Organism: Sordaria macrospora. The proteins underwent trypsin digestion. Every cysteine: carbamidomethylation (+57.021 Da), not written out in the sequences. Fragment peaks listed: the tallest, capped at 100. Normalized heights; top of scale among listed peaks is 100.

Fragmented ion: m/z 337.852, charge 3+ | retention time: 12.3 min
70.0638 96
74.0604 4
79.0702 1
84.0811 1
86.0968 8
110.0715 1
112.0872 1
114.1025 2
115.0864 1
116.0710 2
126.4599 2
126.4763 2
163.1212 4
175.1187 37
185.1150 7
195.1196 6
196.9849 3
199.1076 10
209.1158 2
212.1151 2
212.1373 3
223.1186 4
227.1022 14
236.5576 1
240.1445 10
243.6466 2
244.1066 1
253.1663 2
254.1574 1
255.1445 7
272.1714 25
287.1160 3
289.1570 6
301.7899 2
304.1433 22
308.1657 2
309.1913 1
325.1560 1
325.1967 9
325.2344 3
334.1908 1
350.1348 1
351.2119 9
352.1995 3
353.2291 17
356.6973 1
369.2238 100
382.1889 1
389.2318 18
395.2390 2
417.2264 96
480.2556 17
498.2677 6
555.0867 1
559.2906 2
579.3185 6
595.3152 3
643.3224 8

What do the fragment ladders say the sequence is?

Precursor record: m/z 337.852 | charge 3+ | neutral mass 1010.534 Da.

The y ions, taken from the C-terminus, build up from water plus a proton (19.018):
y1 175.1187: +156.1009 = R
y2 272.1714: +97.0527 = P
y3 369.2238: +97.0524 = P
y4 498.2677: +129.0439 = E
y5 595.3152: +97.0475 = P
The whole peptide (MH+) lies 416.23 above the last y ion, matching an unread stretch

In the b series, reading runs from the N-terminus and begins at a proton (1.007):
b2 304.1433: +303.1360 = a gap that fits M(+15.99) + R (order open)
b3 417.2264: +113.0831 = L/I
b5 643.3224: +226.0960 = a gap that fits E + P (order open)
From the last b ion up to MH+ less water: 350.21 = an unread stretch

Result: [gap 303.1360]LPEPPR, incomplete where a mass is shown. L is written for L/I.

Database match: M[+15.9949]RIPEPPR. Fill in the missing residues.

Gap 303.1360 -> M[+15.9949]R (303.137)
Its calculated mass is 1010.533 Da, and the precursor gives 1010.534.

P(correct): 99%
Peaks accounted for: 70.06: P immonium, 86.10: L/I immonium, 112.09: R-NH3 immonium, 175.12: y1, 185.12: y3++, 199.11: int PE-CO, 209.12: b3++, 227.10: int PE, 240.14: b2-CH4SO, 255.14: y2-NH3, 272.17: y2, 287.12: b2-NH3, 289.16: y5-H2O++, 304.14: b2, 351.21: y3-H2O, 352.20: y3-NH3, 353.23: b3-CH4SO, 369.22: y3, 389.23: a3, 417.23: b3, 480.26: y4-H2O, 498.27: y4, 595.32: y5, 643.32: b5